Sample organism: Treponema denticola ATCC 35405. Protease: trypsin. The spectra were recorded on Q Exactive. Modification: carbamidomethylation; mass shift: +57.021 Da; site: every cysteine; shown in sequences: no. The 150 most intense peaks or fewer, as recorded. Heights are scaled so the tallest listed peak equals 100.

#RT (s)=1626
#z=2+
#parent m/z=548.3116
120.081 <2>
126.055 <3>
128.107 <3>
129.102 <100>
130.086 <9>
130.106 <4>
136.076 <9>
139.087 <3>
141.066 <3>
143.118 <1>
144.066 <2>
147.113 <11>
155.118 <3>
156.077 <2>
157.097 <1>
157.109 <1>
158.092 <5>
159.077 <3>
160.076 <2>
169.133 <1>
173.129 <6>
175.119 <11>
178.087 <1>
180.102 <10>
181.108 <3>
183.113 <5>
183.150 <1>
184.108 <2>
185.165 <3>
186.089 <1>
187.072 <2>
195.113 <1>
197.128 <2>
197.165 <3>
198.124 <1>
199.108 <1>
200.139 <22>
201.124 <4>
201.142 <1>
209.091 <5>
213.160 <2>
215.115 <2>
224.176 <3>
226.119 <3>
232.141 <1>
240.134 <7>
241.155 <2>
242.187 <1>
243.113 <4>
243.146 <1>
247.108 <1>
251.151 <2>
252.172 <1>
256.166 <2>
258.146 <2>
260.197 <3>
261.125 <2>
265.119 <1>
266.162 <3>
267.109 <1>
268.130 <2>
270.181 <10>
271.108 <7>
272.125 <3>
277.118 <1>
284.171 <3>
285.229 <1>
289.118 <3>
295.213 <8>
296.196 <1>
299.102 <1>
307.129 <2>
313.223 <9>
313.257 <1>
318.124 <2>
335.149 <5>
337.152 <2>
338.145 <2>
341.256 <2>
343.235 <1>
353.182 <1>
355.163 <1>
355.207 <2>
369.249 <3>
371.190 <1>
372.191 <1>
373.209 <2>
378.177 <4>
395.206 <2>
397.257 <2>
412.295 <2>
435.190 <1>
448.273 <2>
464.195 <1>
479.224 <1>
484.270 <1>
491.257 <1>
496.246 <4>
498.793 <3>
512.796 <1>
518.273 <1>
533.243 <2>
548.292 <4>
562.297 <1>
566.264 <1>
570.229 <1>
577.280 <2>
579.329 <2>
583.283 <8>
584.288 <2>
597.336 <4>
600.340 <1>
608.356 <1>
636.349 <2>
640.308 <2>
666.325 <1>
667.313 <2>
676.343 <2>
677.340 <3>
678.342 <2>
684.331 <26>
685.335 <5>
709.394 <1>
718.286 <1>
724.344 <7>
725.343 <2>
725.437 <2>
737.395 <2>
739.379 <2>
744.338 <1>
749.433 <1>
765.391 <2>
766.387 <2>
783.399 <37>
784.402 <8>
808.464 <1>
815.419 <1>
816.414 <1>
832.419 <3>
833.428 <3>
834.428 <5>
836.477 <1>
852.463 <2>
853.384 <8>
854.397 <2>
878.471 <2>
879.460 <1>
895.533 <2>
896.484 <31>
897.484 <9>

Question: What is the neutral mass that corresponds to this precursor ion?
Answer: Multiplying (m/z − 1.00728) by 2 gives a neutral mass of 1094.609 Da.

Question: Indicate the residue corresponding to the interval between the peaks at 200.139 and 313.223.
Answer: The match is leucine or isoleucine (L/I): gap 113.084, residue mass 113.084.

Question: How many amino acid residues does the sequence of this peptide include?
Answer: Its length is 10 residues.

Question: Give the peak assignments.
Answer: y1 175.119, y2 232.141, y3 395.206, y4 496.246, y5 583.283, y6 684.331, y7 783.399, y8 896.484, y9 2+ 512.796, b2 200.139, b3 313.223, b4 412.295, y1-H2O 157.109, y1-NH3 158.092, y2-NH3 215.115, y3-NH3 378.177, y4-NH3 479.224, y6-H2O 666.325, y7-H2O 765.391, y8-H2O 878.471, y8-NH3 879.460, b2-NH3 183.113, b3-H2O 295.213, b3-NH3 296.196, a3 285.229, internal KIV 341.256, imm Y 136.076, b2 13C 201.142, y5 13C 584.288, y6 13C 685.335, y7-H2O 13C 766.387, y7 13C 784.402, y8 13C 897.484

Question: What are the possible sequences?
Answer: AKIVTSTYGR
Estimated probability: 99%
Could also be: -
Another precursor seems to contribute: VTGLKAEHLK, 2+, precursor 548.33. Ions: y1 147.113, b2 201.124, b3 258.146, y2 260.197, y3 397.257, y5 597.336, y8 895.533